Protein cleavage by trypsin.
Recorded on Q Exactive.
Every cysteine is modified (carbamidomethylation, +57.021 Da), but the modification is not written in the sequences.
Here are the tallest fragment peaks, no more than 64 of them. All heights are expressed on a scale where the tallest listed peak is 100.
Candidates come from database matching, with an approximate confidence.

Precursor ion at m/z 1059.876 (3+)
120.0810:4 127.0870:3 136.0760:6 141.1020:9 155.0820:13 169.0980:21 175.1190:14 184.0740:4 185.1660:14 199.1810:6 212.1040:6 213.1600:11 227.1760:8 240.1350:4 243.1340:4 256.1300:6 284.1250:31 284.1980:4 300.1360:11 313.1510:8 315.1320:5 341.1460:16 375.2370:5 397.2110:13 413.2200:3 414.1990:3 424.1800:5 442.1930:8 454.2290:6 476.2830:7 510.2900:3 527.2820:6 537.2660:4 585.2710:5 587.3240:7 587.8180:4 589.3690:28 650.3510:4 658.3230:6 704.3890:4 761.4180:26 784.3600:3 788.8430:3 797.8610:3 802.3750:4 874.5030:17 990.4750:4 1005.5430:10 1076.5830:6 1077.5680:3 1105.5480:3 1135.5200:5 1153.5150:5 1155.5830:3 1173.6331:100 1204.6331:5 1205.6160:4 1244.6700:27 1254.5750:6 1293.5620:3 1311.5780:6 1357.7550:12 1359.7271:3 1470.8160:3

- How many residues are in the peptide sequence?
  32 amino acid residues.

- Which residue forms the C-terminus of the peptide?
  Arginine, symbol R.

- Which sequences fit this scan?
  {"LVAGGEMGSSTYTGPGELLLAPAMLGDITSLR": "high, 99%"}

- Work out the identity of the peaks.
  internal GP-CO 127.0870; immonium Y 136.0760; internal AP-CO 141.1020; internal GP 155.0820; internal AP 169.0980; y1 175.1190; a2 185.1660; internal LL-CO 199.1810; internal GPG 212.1040; b2 213.1600; internal LL 227.1760; internal APA 240.1350; internal EL 243.1340; internal TGP 256.1300; internal PGE 284.1250; b3 284.1980; internal PAM 300.1360; internal TGPG 313.1510; internal AGGE 315.1320; internal GPGE 341.1460; y3 375.2370; internal PGEL 397.2110; internal PAML 413.2200; y4 476.2830; internal PGELL 510.2900; b6 527.2820; internal PAMLGD 585.2710; y11^2+ 587.3240; y5 589.3690; b7 658.3230; y6 704.3890; y7 761.4180; b9-H2O 784.3600; b9 802.3750; y8 874.5030; b11 990.4750; y9 1005.5430; y10 1076.5830; b12-H2O 1135.5200; b12 1153.5150; y11 1173.6331; y12 1244.6700; b13 1254.5750; b14-H2O 1293.5620; b14 1311.5780; y13 1357.7550; y14 1470.8160

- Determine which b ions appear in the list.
  b2, b3, b6, b7, b9, b11, b12, b13 and b14.

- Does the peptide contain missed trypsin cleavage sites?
  There are none.

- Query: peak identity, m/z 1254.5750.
  For m/z 1254.5750, the assignment is b13: the first 13 residues (LVAGGEMGSSTYT), charge 1+.

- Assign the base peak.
  That peak, m/z 1173.6331, is y11: the last 11 residues (PAMLGDITSLR), charge 1+.